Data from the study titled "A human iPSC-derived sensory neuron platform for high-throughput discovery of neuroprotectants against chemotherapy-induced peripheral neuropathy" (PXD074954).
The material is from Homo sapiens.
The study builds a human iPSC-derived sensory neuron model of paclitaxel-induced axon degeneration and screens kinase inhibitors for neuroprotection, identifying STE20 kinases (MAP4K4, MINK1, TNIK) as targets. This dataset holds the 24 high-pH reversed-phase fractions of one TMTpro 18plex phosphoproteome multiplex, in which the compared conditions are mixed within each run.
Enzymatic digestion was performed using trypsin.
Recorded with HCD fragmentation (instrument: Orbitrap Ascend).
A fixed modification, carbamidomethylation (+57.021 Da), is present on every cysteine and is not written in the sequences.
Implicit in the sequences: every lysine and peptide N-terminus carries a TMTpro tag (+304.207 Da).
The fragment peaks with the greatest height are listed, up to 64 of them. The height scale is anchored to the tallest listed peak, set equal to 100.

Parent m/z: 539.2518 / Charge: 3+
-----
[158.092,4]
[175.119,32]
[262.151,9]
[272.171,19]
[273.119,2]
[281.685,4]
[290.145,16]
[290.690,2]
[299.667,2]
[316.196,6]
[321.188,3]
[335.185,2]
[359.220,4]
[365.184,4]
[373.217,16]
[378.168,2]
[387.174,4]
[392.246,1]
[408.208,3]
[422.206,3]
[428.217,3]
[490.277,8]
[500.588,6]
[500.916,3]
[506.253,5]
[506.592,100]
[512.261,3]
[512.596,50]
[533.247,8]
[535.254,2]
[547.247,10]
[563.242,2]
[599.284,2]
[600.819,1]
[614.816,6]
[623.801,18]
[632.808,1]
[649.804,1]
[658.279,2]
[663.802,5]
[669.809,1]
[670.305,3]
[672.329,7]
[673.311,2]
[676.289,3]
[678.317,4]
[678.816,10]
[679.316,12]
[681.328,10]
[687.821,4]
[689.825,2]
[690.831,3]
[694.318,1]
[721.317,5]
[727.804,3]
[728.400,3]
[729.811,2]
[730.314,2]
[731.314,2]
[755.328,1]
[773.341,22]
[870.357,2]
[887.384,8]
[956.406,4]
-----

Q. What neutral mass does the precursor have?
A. 1614.734 Da = 3 × (m/z − 1.00728).

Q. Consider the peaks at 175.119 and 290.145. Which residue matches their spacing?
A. The gap is 115.026, which matches aspartate (D), residue mass 115.027.

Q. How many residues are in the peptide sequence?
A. 11 residues in total.

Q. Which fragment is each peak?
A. 175.119 (y1 +R); 290.145 (y2 +D); 547.247 (y5 +GAE); 676.289 (y6 +E); 773.341 (y7 +P); 387.174 (y7++); 887.384 (y8 +N); 281.685 (b2++ +TR); 365.184 (b3++ +S[+79.9663]); 422.206 (b4++ +N); 535.254 (b6++ +PE); 599.284 (b8++ +GA); 663.802 (b9++ +E); 721.317 (b10++ +D); 158.092 (y1-NH3); 273.119 (y2-NH3); 658.279 (y6-H2O); 755.328 (y7-H2O); 378.168 (y7-H2O++); 870.357 (y8-NH3); 956.406 (y9-H3PO4); 316.196 (b3-H3PO4++); 373.217 (b4-H3PO4++); 614.816 (b9-H3PO4++); 672.329 (b10-H3PO4++); 506.592 (p-H3PO4+++); 533.247 (p-H2O+++)

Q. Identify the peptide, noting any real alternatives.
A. TRS[+79.9663]NPEGAEDR
ID confidence: strong

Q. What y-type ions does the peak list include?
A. y1, y2, y5, y6, y7 and y8.

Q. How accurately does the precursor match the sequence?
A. Computed m/z 539.2514, giving +0.7 ppm error.